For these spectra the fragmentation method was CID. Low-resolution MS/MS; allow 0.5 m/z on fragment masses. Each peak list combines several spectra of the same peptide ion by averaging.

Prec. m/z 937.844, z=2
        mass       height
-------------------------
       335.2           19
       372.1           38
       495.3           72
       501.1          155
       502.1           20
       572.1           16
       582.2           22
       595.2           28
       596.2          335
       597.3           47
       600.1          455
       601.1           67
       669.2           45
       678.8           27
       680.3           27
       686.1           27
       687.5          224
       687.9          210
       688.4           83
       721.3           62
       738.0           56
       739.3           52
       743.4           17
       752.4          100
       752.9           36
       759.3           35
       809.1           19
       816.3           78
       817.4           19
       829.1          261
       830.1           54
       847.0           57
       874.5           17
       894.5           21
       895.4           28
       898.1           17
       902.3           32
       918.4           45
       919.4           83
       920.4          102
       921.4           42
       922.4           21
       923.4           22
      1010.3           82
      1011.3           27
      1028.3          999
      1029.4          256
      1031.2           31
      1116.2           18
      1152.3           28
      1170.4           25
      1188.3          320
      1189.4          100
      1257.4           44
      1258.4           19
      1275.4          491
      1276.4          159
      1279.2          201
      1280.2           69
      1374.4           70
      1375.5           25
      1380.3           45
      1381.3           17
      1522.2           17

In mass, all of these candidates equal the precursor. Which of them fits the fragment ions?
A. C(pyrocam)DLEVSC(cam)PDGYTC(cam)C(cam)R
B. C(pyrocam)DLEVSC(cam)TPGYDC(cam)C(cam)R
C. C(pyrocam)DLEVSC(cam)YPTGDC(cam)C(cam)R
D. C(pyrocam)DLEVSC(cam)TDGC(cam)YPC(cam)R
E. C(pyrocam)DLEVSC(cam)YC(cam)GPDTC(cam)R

Answer: A
How many b and y ions does each candidate match? 21 for A, 17 for B, 17 for C, 15 for D and 16 for E.

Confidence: near certain
Peaks accounted for: y2 at 335.2, b3 at 372.1, y3 at 495.3, b4 at 501.1, b4 M+1 at 502.1, b5-H2O at 582.2, y4 at 596.2, y4 M+1 at 597.3, b5 at 600.1, b5 M+1 at 601.1, b6-H2O at 669.2, y11++ at 687.9, y12++ at 752.4, y5 at 759.3, y6 at 816.3, y6 M+1 at 817.4, b7-H2O at 829.1, b7-H2O M+1 at 830.1, y8-H2O at 1010.3, y8 at 1028.3, y8 M+1 at 1029.4, y9-H2O at 1170.4, y9 at 1188.3, y9 M+1 at 1189.4, y10-H2O at 1257.4, y10 at 1275.4, y10 M+1 at 1276.4, b11 at 1279.2, b11 M+1 at 1280.2, y11 at 1374.4, y11 M+1 at 1375.5, b12 at 1380.3, b12 M+1 at 1381.3